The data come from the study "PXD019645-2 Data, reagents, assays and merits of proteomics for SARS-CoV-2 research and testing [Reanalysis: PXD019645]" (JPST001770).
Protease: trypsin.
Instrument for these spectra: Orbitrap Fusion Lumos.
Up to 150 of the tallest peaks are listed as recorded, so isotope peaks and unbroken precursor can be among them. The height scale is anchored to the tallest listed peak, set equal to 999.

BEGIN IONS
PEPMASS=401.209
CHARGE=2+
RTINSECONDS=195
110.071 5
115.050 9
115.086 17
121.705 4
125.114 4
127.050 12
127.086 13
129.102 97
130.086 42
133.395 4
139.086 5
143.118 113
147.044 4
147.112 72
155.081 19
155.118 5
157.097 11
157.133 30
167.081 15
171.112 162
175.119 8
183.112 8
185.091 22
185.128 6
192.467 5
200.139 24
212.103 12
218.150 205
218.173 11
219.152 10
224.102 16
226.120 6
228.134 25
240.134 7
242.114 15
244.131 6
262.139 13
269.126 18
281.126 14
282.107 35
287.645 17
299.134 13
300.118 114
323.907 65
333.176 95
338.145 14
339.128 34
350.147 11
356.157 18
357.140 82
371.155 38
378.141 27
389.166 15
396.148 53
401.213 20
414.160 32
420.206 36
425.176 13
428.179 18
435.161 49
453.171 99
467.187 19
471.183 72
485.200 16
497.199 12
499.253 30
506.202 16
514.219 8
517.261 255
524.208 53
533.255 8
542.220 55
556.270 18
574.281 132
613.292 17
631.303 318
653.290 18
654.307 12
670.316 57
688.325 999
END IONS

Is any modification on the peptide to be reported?
No, nothing to report.

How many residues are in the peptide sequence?
It has 9 residues.

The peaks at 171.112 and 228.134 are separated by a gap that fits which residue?
The difference is 57.022, which corresponds to glycine (G), residue mass 57.021.

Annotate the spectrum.
m/z 147.112: y1 +K
m/z 218.150: y2 +A
m/z 333.176: y3 +D
m/z 420.206: y4 +S
m/z 517.261: y5 +P
m/z 574.281: y6 +G
m/z 287.645: y6++
m/z 631.303: y7 +G
m/z 688.325: y8 +G
m/z 171.112: b2 +LG
m/z 228.134: b3 +G
m/z 129.102: y1-H2O
m/z 130.086: y1-NH3
m/z 499.253: y5-H2O
m/z 556.270: y6-H2O
m/z 613.292: y7-H2O
m/z 670.316: y8-H2O
m/z 143.118: a2
m/z 200.139: a3
m/z 115.050: int. GG
m/z 127.086: int. GP-CO
m/z 155.081: int. GP
m/z 157.097: int. PS-CO
m/z 167.081: int. PS-H2O
m/z 185.091: int. PS
m/z 212.103: int. GGP
m/z 224.102: int. GPS-H2O
m/z 242.114: int. GPS
m/z 269.126: int. GGGP
m/z 282.107: int. PSD-H2O
m/z 299.134: int. GGPS
m/z 300.118: int. PSD
m/z 357.140: int. GPSD
m/z 371.155: int. PSDA
m/z 219.152: y2 isotope

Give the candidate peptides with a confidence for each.
LGGGPSDAK (very strong, 99%)

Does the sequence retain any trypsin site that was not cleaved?
None.

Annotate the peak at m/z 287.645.
The m/z 287.645 peak is y6++, meaning the last 6 residues (GPSDAK), charge 2+.